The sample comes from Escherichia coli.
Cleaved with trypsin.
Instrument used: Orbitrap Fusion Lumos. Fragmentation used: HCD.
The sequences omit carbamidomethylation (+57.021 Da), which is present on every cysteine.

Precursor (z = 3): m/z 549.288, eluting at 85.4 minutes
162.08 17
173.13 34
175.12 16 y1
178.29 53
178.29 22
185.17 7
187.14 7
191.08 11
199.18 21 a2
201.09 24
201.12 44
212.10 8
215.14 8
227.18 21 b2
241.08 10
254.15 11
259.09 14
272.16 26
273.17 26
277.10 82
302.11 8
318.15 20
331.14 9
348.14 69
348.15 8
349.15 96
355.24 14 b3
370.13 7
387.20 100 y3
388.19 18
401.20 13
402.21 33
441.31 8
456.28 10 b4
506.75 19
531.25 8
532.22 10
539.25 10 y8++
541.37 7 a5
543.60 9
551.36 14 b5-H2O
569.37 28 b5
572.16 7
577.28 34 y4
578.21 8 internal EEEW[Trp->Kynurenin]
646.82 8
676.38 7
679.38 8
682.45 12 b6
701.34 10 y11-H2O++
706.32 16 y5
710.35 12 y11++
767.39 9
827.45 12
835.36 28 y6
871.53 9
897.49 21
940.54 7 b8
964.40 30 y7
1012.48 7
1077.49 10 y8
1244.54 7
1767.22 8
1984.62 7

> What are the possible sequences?
1. LLQTLIEEEW[Trp->Kynurenin]PDR	90%